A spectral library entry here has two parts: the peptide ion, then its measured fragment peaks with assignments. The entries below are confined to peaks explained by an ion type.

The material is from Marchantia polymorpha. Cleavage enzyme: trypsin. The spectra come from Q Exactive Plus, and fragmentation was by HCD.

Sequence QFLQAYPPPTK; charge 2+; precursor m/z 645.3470
101.07 / 12 a1
129.10 / 35 y1-H2O
136.08 / 11 imm(Y)
147.11 / 19 y1
242.15 / 11 int LQ
248.14 / 25 a2
258.12 / 12 b2-H2O
276.13 / 14 b2
345.21 / 13 y3
372.19 / 13 b3-NH3
389.22 / 15 b3
442.27 / 29 y4
500.25 / 14 b4-NH3
539.32 / 100 y5
571.29 / 14 b5-NH3
636.34 / 34 precursor-H2O++
702.38 / 17 y6
733.37 / 20 b6-H2O
773.41 / 18 y7
1014.56 / 16 y9
Probability: 0.99